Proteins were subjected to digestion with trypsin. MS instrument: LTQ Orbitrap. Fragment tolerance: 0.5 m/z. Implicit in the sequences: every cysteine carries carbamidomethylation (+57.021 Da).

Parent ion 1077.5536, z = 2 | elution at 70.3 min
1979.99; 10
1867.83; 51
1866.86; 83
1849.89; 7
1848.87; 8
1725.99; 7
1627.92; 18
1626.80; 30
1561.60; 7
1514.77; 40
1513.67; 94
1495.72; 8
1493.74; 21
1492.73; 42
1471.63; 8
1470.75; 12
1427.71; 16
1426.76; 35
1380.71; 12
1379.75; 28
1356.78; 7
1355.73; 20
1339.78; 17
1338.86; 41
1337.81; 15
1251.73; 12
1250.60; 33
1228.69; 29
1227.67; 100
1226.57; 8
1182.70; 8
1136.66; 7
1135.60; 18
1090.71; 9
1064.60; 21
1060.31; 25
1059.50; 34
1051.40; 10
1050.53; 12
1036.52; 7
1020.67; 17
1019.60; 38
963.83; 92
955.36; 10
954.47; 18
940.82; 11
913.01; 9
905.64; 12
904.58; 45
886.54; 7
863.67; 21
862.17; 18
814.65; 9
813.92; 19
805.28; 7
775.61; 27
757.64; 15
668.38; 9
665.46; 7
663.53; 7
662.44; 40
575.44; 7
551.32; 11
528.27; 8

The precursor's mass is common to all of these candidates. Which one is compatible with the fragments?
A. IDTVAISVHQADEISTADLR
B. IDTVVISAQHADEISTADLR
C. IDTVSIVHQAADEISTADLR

Option: B; peptide: IDTVVISAQHADEISTADLR. A count of matched b and y ions gives 19 for A, 25 for B and 19 for C.

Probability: 99%
Labelled peaks: {"575.44": "y5", "662.44": "y6", "775.61": "y7", "904.58": "y8", "1019.60": "y9", "1090.71": "y10", "1227.67": "y11", "1355.73": "y12", "1426.76": "y13", "1513.67": "y14", "757.64": "y14++", "1626.80": "y15", "813.92": "y15++", "1725.99": "y16", "863.67": "y16++", "913.01": "y17++", "963.83": "y18++", "528.27": "b5", "1064.60": "b10", "1135.60": "b11", "1250.60": "b12", "1379.75": "b13", "1492.73": "b14", "1866.86": "b18", "1979.99": "b19", "886.54": "y8-H2O", "1337.81": "y12-H2O", "1495.72": "y14-H2O", "1848.87": "b18-H2O", "663.53": "y6 isotope", "905.64": "y8 isotope", "1020.67": "y9 isotope", "1136.66": "b11 isotope", "1228.69": "y11 isotope", "1251.73": "b12 isotope", "1356.78": "y12 isotope", "1380.71": "b13 isotope", "1427.71": "y13 isotope", "1493.74": "b14 isotope", "1514.77": "y14 isotope", "1627.92": "y15 isotope", "1867.83": "b18 isotope"}